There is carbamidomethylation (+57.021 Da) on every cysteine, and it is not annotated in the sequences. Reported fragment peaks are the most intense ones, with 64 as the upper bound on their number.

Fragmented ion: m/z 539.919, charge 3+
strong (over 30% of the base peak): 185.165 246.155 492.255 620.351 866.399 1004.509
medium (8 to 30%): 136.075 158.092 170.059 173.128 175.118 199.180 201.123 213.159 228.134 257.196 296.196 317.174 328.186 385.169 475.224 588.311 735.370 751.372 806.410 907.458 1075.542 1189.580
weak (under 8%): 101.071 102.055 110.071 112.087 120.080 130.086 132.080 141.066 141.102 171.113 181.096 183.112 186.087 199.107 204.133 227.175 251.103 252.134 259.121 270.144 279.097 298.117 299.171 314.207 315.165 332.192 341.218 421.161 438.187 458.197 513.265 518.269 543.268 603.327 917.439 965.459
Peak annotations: 101.071 -> imm(Q); 102.055 -> imm(E); 110.071 -> imm(H); 130.086 -> y1-NH3; 136.075 -> imm(Y); 204.133 -> y2; 315.165 -> y3-NH3; 332.192 -> y3; 421.161 -> b3-NH3; 438.187 -> b3; 518.269 -> y4
Candidates:
1. WNHLEQYEWQGK (0.90)
Chemical formula: C75H100N20O21
Cleavages seen: 4 of 11
Observed mass: 1616.735 Da
Order taken from the database: W1-H3, L4-E8, G11-K12
Looks chimeric with: LVDYLGGDAR (2+, m/z 539.78): 175.118 -> y1; 213.159 -> b2; 246.155 -> y2; 328.186 -> b3; 475.224 -> y5; 588.311 -> y6; 751.372 -> y7; 866.399 -> y8

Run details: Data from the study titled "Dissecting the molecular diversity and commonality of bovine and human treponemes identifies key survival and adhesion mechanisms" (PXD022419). Cell pellets lysed in SDS/DTT with heating and sonication, FASP digestion with trypsin, desalted; nanoLC on a 50 cm C18 column with a 90 min gradient; Q Exactive data-dependent top-10 HCD. Sample details: material: cell pellet. Digestion was done with trypsin. Mass spectrometer used: Q Exactive.